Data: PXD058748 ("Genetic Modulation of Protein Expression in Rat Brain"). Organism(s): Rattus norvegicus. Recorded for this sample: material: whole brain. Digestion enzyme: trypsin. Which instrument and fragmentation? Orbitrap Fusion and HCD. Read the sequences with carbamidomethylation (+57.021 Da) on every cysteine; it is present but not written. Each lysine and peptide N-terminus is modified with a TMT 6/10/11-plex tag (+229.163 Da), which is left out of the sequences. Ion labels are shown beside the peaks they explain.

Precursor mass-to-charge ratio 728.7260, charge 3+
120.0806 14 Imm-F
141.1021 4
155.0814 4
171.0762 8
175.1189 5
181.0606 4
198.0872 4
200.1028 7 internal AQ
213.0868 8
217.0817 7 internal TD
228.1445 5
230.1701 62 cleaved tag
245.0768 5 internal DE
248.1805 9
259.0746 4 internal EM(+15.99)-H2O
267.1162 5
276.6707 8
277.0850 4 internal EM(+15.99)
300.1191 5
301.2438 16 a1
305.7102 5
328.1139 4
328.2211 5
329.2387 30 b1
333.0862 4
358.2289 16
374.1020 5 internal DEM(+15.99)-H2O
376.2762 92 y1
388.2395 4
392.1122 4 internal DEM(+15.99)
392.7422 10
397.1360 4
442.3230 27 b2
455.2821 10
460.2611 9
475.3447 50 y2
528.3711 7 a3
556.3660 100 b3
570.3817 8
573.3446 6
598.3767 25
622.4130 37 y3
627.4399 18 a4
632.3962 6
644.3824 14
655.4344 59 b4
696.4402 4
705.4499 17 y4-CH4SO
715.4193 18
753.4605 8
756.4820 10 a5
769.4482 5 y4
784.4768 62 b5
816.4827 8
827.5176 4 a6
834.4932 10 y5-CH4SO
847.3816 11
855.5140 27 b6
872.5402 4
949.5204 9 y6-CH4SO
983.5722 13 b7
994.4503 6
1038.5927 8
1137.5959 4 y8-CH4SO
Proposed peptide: VLNVEAQSTDEM(+15.99)FVK
Assignment confidence: very high, 99%
Modifications: oxidation on M12
Molecular formula: C90[13C]8H160N20[15N]2O31S
Precursor mass error: +0.6 ppm
Bonds covered: 11 of 14
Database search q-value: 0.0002
Organism: Rattus norvegicus
Stretches of unproven order: S8-E11